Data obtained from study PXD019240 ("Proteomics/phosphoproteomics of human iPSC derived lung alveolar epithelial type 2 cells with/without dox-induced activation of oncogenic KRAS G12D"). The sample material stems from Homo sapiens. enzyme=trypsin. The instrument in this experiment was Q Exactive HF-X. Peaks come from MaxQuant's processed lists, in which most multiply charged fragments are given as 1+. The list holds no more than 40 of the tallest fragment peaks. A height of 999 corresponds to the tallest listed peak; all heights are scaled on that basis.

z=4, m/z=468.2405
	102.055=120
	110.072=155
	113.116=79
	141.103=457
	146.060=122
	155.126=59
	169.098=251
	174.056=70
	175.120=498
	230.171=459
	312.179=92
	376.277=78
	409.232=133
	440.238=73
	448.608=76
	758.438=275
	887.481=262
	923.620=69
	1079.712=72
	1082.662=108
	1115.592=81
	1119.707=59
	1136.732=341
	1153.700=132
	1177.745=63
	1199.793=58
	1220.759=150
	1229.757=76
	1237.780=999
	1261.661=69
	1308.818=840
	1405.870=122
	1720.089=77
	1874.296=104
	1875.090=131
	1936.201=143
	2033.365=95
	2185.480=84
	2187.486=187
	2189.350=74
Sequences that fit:
#1 RK(tmt)EDEVEEWQHR, very strong
Chemical formula: C77[13C]4H125N24[15N]O26 | Theoretical neutral mass: 1868.9332 Da | Precursor error: -0.2 ppm | Intensity explained: 27% | Species: Homo sapiens | Precursor neutral mass: 1868.933 Da | Stretches of unproven order: R1-D4, V6-E7, E8-W9
Peak identities:
mz,ion
175.120,y1
312.179,y2
440.238,y3
758.438,b4
887.481,b5
1115.592,b7
102.055,Imm-E
110.072,Imm-H
230.171,whole tag